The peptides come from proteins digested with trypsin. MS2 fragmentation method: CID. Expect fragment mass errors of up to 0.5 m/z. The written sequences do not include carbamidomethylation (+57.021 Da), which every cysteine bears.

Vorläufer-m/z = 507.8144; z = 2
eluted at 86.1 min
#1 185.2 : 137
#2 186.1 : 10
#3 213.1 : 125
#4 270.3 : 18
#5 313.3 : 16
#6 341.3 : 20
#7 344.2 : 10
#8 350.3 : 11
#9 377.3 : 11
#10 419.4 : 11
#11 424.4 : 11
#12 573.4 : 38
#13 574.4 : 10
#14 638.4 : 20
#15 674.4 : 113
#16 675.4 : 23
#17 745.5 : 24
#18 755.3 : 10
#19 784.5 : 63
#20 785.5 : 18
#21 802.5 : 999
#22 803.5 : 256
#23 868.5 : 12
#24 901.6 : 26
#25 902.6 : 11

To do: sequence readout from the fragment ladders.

The precursor appears at m/z 507.8144 with charge 2+; its neutral mass is 1013.614 Da.

y series (read from the C-terminus; start 19.018, water plus a proton):
y? 573.4: +554.4 = residues left unassigned
y? 674.4: +101.0 = T
y? 745.5: +71.1 = A
y? 802.5: +57.0 = G
y? 901.6: +99.1 = V
Last y ion to whole peptide (MH+): 113.0 = L/I

The b series goes from the N-terminus, and its starting value is a proton (1.007):
b2 213.1: +212.1 = perhaps D + P, or L/I + V (order unknown)
b? 341.3: +128.2 = perhaps K/Q, or A + G (order unknown)
b? 868.5: +527.2 = residues left unassigned
The last b ion falls 128.1 short of MH+ minus water, which corresponds to K/Q

Between the cleavages of b 868.5 and y 573.4, by the precursor mass: 426.3 = residues left unassigned

Result: LVGAT[gap 426.3](K/Q), incomplete where a mass is shown. L = Leu or Ile.

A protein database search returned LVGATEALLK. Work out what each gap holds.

EALL weighs 426.248, for the gap of 426.3.
The peptide's calculated mass is 1013.612 Da.

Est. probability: 0.99
Fragment ions:
- a2, 185.2
- b2, 213.1
- b4, 341.3
- y5, 573.4
- y5+i, 574.4
- y6, 674.4
- y6+i, 675.4
- y7, 745.5
- y8-H2O, 784.5
- y8, 802.5
- y8+i, 803.5
- b9, 868.5
- y9, 901.6
- y9+i, 902.6